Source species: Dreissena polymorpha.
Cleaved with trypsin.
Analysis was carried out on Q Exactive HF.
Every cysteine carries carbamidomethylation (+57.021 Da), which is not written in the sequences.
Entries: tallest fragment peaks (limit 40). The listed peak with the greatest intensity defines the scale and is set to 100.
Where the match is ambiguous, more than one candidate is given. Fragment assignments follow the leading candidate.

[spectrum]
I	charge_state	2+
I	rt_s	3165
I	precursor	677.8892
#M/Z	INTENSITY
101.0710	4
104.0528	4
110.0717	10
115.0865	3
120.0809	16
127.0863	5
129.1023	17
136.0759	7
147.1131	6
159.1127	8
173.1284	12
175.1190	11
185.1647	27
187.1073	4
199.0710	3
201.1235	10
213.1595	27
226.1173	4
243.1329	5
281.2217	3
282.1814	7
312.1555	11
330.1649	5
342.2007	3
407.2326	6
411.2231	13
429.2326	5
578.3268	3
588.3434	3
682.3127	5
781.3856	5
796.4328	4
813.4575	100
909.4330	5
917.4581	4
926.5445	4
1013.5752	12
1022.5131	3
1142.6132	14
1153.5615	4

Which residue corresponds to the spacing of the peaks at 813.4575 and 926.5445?
The spacing of 113.0870 matches leucine or isoleucine (L/I), whose residue mass is 113.0841.

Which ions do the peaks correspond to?
175.1190,y1 +R
588.3434,y5
813.4575,y7 +PQ
407.2326,y7(2+)
926.5445,y8 +I
1013.5752,y9 +S
1142.6132,y10 +E
213.1595,b2 +VL
342.2007,b3 +E
429.2326,b4 +S
796.4328,y7-NH3
411.2231,b4-H2O
185.1647,a2
173.1284,internal SI-CO
201.1235,internal SI
226.1173,internal PQ
243.1329,internal LE
312.1555,internal LES-H2O
330.1649,internal LES
101.0710,Q immonium

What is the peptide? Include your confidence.
VLESIPQQALTR
Certainty: almost certain

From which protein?
MICOS complex subunit MIC60 (DPMN_163052, A0A9D4ERE5), residues 12 to 23.

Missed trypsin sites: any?
There are none.

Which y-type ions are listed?
y1, y5, y7, y8, y9 and y10.

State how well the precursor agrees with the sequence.
From the calculated m/z, 677.8881, an error of +1.6 ppm follows.